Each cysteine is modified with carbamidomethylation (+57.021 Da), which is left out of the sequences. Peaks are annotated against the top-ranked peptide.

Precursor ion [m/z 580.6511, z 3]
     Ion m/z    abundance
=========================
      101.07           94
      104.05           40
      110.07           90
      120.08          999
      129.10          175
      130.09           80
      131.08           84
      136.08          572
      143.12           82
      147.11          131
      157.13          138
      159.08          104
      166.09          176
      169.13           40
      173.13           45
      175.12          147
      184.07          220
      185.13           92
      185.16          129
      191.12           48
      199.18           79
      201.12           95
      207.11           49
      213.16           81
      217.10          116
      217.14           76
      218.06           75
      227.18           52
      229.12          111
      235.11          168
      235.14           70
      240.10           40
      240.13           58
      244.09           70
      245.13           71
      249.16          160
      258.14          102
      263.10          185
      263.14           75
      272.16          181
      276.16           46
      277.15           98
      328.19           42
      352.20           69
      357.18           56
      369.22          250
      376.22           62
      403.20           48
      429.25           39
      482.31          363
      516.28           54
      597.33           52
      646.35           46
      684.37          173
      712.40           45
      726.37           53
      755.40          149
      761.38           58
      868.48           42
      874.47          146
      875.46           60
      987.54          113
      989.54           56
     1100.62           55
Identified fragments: 482.31 is y4, 369.22 is y3, 272.16 is b3, 684.37 is y6, 755.40 is y7, 175.12 is y1, 159.08 is b2, 101.07 is immonium Q, 131.08 is a2, 352.20 is y3-NH3, 357.18 is LDQ internal, 516.28 is b5, 726.37 is b7-H2O, 597.33 is y5, 403.20 is b4, 868.48 is y8, 104.05 is immonium M, 429.25 is ALML internal
Rank 1: SALMLLDQLASDLPPR - 99%
Formula: C76H130N20O24S
Calculated mass: 1738.9288 Da
Explained intensity: 26%
Backbone bonds with an ion: 11 of 15
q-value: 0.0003
Taxon: Neurospora crassa

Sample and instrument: Organism: Neurospora crassa. enzyme=trypsin. Instrument used: Q Exactive.